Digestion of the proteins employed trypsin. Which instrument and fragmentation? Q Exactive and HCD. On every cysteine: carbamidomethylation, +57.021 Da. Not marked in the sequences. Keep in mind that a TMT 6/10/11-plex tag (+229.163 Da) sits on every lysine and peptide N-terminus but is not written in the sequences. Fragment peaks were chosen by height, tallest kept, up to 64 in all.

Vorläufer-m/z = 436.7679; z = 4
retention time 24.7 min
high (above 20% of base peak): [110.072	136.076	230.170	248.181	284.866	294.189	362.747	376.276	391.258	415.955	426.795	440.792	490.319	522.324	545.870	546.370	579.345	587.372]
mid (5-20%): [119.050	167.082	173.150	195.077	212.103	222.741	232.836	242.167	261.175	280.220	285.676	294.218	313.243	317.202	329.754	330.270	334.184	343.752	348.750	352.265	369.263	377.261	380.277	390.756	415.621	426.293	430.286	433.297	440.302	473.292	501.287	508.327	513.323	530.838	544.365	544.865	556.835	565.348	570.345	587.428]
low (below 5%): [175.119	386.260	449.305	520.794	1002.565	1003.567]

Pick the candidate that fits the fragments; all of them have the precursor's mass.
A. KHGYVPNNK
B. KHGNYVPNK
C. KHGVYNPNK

Choice C (KHGVYNPNK). Match counts for b and y ions: 9 for A, 11 for B and 13 for C.

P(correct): 99%
What each peak is:
mz,ion
391.258,b3^2+
230.170,tag ion
440.792,b4^2+
376.276,y1
136.076,imm Y
490.319,y2
579.345,b6^2+
587.372,y3
522.324,b5^2+
294.189,y3^2+
362.747,b2^2+
110.072,imm H
473.292,y2-NH3
294.218,b1^2+
285.676,y3-NH3^2+
242.167,b2^3+
587.428,b1
570.345,y3-NH3
261.175,b3^3+
212.103,NP internal
513.323,b5-H2O^2+